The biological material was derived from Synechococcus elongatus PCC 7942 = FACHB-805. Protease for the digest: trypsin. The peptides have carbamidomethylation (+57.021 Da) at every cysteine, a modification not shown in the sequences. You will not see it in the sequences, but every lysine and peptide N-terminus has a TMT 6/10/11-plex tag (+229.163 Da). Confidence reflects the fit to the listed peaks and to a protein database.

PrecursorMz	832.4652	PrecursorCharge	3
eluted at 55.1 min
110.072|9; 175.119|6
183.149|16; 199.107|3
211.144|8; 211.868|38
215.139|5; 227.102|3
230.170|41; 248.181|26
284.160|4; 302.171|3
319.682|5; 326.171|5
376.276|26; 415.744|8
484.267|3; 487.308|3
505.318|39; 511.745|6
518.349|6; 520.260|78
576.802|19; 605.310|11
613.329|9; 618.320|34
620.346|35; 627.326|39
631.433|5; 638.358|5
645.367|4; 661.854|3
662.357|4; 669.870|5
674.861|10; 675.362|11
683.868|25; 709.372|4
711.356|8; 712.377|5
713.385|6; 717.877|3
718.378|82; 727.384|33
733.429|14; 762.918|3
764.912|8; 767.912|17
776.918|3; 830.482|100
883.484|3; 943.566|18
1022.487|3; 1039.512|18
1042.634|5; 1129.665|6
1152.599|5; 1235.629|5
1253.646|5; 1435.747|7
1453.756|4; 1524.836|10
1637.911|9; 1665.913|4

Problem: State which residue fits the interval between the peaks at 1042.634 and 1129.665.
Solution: The match is serine (S): gap 87.031, residue mass 87.032.

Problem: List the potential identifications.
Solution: HRDTNADITLSVLPIDEK - 0.99

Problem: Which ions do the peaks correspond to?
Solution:
- 110.072: Imm-H
- 183.149: internal-LP-CO
- 211.144: internal-LP
- 215.139: internal-IT
- 230.170: whole tag
- 284.160: internal-TLS-H2O
- 302.171: internal-TLS
- 319.682: b3++
- 326.171: internal-PID
- 376.276: y1
- 415.744: y5++
- 487.308: y2-H2O
- 505.318: y2
- 511.745: b7-NH3++
- 520.260: b7++
- 576.802: b8++
- 618.320: b9-H2O++
- 620.346: y3
- 627.326: b9++
- 638.358: b3
- 674.861: b10-H2O++
- 675.362: b10-H2O++ iso1
- 683.868: b10++
- 718.378: b11-H2O++
- 727.384: b11++
- 733.429: y4
- 767.912: b12-H2O++
- 776.918: b12++
- 830.482: y5
- 943.566: y6
- 1022.487: b7-NH3
- 1039.512: b7
- 1042.634: y7
- 1129.665: y8
- 1152.599: b8
- 1235.629: b9-H2O
- 1253.646: b9
- 1435.747: b11-H2O
- 1453.756: b11
- 1637.911: a13
- 1665.913: b13